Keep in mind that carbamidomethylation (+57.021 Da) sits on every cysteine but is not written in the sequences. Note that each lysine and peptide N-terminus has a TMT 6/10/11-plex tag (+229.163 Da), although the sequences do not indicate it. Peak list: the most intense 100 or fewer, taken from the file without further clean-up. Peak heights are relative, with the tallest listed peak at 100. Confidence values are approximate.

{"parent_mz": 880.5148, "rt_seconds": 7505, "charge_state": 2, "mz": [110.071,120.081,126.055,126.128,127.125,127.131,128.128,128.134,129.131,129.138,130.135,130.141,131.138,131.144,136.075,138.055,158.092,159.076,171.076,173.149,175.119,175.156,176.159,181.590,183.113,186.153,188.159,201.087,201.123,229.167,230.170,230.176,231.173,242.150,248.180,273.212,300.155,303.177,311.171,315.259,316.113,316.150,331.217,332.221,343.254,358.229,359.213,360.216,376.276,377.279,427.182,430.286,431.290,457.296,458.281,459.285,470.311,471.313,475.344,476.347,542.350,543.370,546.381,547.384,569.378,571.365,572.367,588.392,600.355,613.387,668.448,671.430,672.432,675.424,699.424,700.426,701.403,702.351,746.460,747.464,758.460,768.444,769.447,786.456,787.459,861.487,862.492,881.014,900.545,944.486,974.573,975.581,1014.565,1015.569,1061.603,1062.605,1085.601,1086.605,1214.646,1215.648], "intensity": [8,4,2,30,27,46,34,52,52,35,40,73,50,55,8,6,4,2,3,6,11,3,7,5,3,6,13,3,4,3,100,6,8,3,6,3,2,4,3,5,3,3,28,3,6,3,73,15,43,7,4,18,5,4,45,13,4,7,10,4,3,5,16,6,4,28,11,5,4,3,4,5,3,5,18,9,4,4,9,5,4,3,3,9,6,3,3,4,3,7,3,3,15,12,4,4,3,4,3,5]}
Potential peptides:
1) EVLQSLDAEAVK (prob. 99%)
Mods: only the fixed ones
Chemical formula: C72[13C]8H136N16[15N]2O25
Monoisotopic mass: 1759.0133 Da
Precursor mass error: +1.0 ppm
Intensity explained: 85%
Bonds covered: 11 of 11
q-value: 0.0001
Precursor neutral mass: 1759.015 Da
Peak annotations: tag reporter (126.13); tag reporter (127.13); tag reporter (127.13); tag reporter (128.13); tag reporter (128.13); tag reporter (129.13); tag reporter (129.14); tag reporter (130.14); tag reporter (130.14); tag reporter (131.14); tag reporter (131.14); int. SL-H2O (183.11); int. AE (201.09); int. SL (201.12); intact tag (230.17); intact tag 13C (231.17); int. LQ (242.15); int. LDA (300.16); int. DAE (316.11); int. SLD (316.15); a1 (331.22); a1 13C (332.22); b1 (359.21); b1 13C (360.22); y1 (376.28); y1 13C (377.28); a2 (430.29); a2 13C (431.29); b2 (458.28); b2 13C (459.29); y2 (475.34); y2 13C (476.35); a3 (543.37); y3 (546.38); y3 13C (547.38); b3 (571.37); b3 13C (572.37); a4 (671.43); a4 13C (672.43); y4 (675.42); b4 (699.42); b4 13C (700.43); y5 (746.46); y5 13C (747.46); a5 (758.46); b5-H2O (768.44); b5-H2O 13C (769.45); b5 (786.46); b5 13C (787.46); y6 (861.49); y6 13C (862.49); y7 (974.57); y7 13C (975.58); b7 (1014.57); b7 13C (1015.57); y8 (1061.60); y8 13C (1062.61); b8 (1085.60); b8 13C (1086.61); b9 (1214.65)
Probably co-isolated: IQETQDLDAGDYTCVAVNDAGR/3 at m/z 880.75, with y1 (175.12); y3 (303.18); b2 (471.31); b3 (600.36); b4 (701.40); y7 (702.35); b6 (944.49)

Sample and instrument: The sample is from Sus scrofa domesticus. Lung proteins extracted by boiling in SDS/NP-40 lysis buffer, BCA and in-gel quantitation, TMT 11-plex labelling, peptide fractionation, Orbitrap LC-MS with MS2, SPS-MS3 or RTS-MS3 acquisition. Cleaved with trypsin. Run on Orbitrap Fusion Lumos, fragmented with HCD.